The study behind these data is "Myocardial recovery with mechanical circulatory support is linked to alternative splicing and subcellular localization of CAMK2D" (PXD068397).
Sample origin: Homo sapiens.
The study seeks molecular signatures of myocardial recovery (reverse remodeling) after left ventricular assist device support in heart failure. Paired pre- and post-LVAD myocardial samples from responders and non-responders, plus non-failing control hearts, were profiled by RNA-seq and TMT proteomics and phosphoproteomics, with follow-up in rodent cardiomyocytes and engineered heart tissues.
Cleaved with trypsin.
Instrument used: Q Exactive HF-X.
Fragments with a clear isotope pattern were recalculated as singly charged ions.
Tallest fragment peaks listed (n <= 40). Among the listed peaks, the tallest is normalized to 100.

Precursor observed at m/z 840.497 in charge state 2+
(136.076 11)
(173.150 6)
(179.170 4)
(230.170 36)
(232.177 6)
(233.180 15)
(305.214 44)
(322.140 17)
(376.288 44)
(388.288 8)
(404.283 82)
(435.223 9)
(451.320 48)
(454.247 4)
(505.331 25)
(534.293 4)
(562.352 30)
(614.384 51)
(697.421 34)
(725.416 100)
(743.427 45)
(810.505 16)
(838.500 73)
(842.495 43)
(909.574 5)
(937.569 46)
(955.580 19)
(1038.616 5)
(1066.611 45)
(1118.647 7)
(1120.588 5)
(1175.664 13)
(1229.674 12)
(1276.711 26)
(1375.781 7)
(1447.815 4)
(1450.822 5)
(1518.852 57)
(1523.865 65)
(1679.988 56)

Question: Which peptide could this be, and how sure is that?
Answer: [+304.2071]-VTGYIVEYK[+304.2071], probability 0.99

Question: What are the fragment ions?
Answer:
* 136.08 = immonium Y
* 305.21 = cleaved tag
* 322.14 = TGY internal
* 376.29 = a1
* 404.28 = b1
* 435.22 = TGYI internal
* 451.32 = y1
* 505.33 = b2
* 562.35 = b3
* 614.38 = y2
* 697.42 = a4
* 725.42 = b4
* 743.43 = y3
* 810.51 = a5
* 838.50 = b5
* 842.50 = y4
* 909.57 = a6
* 937.57 = b6
* 955.58 = y5
* 1038.62 = a7
* 1066.61 = b7
* 1118.65 = y6
* 1175.66 = y7
* 1229.67 = b8
* 1276.71 = y8
* 1679.99 = parent

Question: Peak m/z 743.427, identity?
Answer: The signal at m/z 743.427 is annotated y3: the last 3 residues (EYK), charge 1+.

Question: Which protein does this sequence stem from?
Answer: Titin (TTN, Q8WZ42), residues 17379 to 17387.

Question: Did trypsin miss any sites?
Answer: Missed cleavages: none.

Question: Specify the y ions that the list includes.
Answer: y1, y2, y3, y4, y5, y6, y7 and y8.